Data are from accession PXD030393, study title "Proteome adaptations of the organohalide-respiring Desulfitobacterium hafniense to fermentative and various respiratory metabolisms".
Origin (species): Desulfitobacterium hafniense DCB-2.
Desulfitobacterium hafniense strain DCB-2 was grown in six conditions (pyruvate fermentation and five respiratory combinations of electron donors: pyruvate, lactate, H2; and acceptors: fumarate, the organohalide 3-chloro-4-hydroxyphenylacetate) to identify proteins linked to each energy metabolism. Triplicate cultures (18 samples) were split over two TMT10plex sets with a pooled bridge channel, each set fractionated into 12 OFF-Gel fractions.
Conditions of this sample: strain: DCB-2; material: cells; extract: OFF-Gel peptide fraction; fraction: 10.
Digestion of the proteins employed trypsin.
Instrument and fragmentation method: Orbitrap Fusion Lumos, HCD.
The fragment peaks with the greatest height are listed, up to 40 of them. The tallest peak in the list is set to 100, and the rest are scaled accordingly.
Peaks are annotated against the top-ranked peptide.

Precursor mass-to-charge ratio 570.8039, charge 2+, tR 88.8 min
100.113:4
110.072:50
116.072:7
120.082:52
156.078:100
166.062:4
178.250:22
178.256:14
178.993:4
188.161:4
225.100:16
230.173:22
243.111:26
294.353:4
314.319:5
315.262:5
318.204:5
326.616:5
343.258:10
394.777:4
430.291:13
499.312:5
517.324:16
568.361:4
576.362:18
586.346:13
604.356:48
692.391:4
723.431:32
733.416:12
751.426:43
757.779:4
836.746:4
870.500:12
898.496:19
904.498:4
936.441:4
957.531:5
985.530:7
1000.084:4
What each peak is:
mz,ion
110.072,immonium H
120.082,immonium F
156.078,y1
225.100,y2-18
230.173,intact tag
243.111,y2
315.262,a1
343.258,b1
430.291,b2
499.312,b3-18
517.324,b3
576.362,a4
586.346,b4-18
604.356,b4
723.431,a5
733.416,b5-18
751.426,b5
870.500,a6
898.496,b6
957.531,a7
985.530,b7
Candidates, best first: {"[TMT6plex]-LSSSFFSH": "firm"}
PTMs: a TMT 6/10/11-plex tag on the N-terminus
Calculated mass: 1139.5814 Da
Protein match: histidine kinase (Dhaf_1366, B8G2A4)
Location: 51-58
Organism: Desulfitobacterium hafniense
Peptide ends: one end was not made by the enzyme
Order not shown by the fragments: none